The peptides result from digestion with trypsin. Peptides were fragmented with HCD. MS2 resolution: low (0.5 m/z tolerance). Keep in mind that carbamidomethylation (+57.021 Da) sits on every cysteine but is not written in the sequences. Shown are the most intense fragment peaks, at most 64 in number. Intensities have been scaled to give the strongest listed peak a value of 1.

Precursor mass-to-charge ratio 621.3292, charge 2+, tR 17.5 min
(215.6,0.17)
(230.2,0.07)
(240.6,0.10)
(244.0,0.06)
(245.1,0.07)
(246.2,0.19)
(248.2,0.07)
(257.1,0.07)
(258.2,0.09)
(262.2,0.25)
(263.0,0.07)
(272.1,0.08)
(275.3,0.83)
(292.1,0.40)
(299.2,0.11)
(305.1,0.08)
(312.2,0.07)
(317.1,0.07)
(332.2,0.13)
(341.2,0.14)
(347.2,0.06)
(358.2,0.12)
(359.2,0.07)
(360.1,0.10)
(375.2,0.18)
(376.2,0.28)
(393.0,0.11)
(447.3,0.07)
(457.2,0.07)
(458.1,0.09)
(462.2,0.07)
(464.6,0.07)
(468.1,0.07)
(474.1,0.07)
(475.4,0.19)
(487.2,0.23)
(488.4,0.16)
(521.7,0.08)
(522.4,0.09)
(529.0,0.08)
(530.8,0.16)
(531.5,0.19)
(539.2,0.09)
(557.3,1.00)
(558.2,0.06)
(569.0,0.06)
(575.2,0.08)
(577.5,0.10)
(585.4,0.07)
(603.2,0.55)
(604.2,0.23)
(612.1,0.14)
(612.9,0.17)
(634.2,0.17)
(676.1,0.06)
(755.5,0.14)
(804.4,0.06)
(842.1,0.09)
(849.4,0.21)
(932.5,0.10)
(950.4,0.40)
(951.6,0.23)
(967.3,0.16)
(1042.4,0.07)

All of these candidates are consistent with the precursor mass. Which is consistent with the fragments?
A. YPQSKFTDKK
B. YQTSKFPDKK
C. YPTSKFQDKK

B - YQTSKFPDKK. Matched b and y ions: 4 for A, 11 for B and 3 for C.

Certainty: 99%
Labelled peaks: 257.1 [y2-H2O+], 258.2 [y2-NH3+], 275.3 [y2+], 292.1 [b2+], 375.2 [b3-H2O+], 376.2 [b3-NH3+], 393.0 [b3+], 462.2 [b4-H2O+], 487.2 [y4+], 612.1 [precursor-H2O++], 634.2 [y5+], 755.5 [b6+], 849.4 [y7+], 932.5 [y8-H2O+], 950.4 [y8+], 951.6 [y8+ 13C], 967.3 [b8+]